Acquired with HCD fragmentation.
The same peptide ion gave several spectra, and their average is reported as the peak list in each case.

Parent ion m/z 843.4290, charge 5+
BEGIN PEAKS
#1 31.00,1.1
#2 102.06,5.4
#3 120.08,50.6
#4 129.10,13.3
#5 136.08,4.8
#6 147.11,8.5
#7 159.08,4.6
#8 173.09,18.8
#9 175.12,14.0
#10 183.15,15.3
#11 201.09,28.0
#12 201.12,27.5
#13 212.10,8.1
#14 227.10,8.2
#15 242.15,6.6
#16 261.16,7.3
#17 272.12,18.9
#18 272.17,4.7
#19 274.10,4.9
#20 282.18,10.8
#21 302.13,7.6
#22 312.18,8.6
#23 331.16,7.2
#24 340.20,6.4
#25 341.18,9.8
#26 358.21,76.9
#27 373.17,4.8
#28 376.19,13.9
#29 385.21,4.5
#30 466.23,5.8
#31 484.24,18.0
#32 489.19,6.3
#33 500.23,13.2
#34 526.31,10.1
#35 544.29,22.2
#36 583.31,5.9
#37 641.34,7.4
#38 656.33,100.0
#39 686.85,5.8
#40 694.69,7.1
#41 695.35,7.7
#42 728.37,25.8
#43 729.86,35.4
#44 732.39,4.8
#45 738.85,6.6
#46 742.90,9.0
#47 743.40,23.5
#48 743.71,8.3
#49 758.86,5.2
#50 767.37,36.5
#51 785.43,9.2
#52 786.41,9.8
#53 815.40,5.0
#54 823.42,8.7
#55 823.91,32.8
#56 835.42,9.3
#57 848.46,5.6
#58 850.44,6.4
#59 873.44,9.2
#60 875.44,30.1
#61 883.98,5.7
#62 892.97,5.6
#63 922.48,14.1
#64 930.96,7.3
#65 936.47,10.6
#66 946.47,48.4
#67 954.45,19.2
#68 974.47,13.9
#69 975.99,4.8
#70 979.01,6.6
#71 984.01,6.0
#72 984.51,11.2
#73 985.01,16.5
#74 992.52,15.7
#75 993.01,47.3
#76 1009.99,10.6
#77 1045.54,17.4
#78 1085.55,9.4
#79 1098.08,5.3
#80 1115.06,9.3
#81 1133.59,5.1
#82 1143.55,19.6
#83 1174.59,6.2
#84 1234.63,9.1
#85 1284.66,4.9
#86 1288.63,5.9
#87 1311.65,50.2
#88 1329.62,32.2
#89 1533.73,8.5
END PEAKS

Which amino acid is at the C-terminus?
Arginine, i.e. R.

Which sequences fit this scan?
AEAIDPRPLHDDKGAIN[Deamidated]GLPLASDVIGSTNEVAFSDTLHR
Probability correct: 0.99

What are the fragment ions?
175.12: y1, 312.18: y2, 526.31: y4, 641.34: y5, 728.37: y6, 875.44: y7, 946.47: y8, 1045.54: y9, 1174.59: y10, 1288.63: y11, 738.85: y13^2, 1533.73: y14, 767.37: y14^2, 823.91: y15^2, 873.44: y16^2, 930.96: y17^2, 974.47: y18^2, 1009.99: y19^2, 1115.06: y21^2, 743.71: y21^3, 201.09: b2, 272.12: b3, 385.21: b4, 500.23: b5, 850.44: b8, 729.86: b13^2, 936.47: b18^2, 993.01: b19^2, 694.69: b20^3, 1098.08: b21^2, 732.39: b21^3, 1133.59: b22^2, 1234.63: b24^2, 823.42: b24^3, 758.86: y14-17^2, 815.40: y15-17^2, 984.01: b19-18^2, 173.09: a2, 159.08: int AS, 242.15: int GAI, 274.10: int ASD, 282.18: int PLA, 302.13: int SDV, 373.17: int ASDV, 484.24: int PLASD, 583.31: int PLASDV, 102.06: Imm-E, 120.08: Imm-F, 984.51: b19-18^2 isotope, 985.01: b19-18^2 2nd isotope

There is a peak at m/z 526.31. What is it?
The signal at m/z 526.31 is annotated y4: the last 4 residues (TLHR), charge 1+.